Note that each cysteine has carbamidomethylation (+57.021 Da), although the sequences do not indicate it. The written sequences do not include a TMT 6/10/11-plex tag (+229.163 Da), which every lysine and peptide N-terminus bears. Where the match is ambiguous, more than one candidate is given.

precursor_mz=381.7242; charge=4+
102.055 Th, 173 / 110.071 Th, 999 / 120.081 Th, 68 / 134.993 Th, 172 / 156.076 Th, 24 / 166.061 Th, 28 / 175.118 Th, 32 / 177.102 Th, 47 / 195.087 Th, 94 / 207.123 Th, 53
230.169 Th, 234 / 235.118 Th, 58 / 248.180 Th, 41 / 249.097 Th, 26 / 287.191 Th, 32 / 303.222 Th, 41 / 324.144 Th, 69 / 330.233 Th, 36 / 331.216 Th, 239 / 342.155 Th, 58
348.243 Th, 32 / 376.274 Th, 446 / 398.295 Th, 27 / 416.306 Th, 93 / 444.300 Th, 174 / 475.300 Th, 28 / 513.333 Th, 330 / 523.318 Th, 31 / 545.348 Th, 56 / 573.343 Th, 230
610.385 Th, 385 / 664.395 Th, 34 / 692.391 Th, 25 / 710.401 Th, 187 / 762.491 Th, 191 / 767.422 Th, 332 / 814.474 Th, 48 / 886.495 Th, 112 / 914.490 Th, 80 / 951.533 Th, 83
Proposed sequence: TIEHGFPHK
How sure: near certain, 99%
PTMs: only the fixed ones | Calculated monoisotopic mass: 1522.8662 Da | Mass error: +1.0 ppm | Intensity explained: 84% | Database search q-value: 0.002
Assigned peaks:
102.055: imm. E
110.071: imm. H
120.081: imm. F
195.087: HG internal
207.123: PH-CO internal
230.169: tag ion
235.118: PH internal
303.222: a1
331.216: b1
342.155: HGF internal
376.274: y1
416.306: a2
444.300: b2
513.333: y2
545.348: a3
573.343: b3
610.385: y3
692.391: b4-H2O
710.401: b4
767.422: b5
814.474: y5
886.495: a6
914.490: b6
951.533: y6

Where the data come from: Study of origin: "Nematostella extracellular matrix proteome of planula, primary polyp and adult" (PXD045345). Species sampled: Nematostella vectensis. The protease used was trypsin. Acquisition instrument: Q Exactive.